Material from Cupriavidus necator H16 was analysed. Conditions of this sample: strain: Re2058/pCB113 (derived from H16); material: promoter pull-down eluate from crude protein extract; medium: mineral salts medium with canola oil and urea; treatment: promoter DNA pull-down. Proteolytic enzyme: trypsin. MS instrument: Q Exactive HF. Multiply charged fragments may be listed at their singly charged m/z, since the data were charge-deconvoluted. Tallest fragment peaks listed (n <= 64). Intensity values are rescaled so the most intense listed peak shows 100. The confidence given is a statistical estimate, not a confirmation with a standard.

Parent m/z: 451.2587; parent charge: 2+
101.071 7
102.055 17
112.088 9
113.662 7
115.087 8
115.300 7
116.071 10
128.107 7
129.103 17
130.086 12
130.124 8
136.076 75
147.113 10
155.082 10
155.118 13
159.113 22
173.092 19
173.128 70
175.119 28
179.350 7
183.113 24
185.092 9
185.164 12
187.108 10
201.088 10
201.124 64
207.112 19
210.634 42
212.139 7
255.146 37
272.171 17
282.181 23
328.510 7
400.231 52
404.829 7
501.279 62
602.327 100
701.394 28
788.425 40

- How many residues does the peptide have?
  A total of 9 residues.

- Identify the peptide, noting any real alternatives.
  LSVTTGAPR, firm

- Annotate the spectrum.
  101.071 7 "?"
102.055 17 "?"
112.088 9 "R-NH3 immonium"
113.662 7 "?"
115.087 8 "?"
115.300 7 "?"
116.071 10 "?"
128.107 7 "?"
129.103 17 "?"
130.086 12 "?"
130.124 8 "?"
136.076 75 "?"
147.113 10 "?"
155.082 10 "?"
155.118 13 "?"
159.113 22 "internal-SV-CO"
173.092 19 "?"
173.128 70 "a2"
175.119 28 "y1"
179.350 7 "?"
183.113 24 "b2-H2O"
185.092 9 "?"
185.164 12 "?"
187.108 10 "internal-SV"
201.088 10 "?"
201.124 64 "b2"
207.112 19 "?"
210.634 42 "?"
212.139 7 "?"
255.146 37 "y2-NH3"
272.171 17 "y2"
282.181 23 "b3-H2O"
328.510 7 "?"
400.231 52 "y4"
404.829 7 "?"
501.279 62 "y5"
602.327 100 "y6"
701.394 28 "y7"
788.425 40 "y8"

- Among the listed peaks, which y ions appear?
  y1, y2, y4, y5, y6, y7 and y8.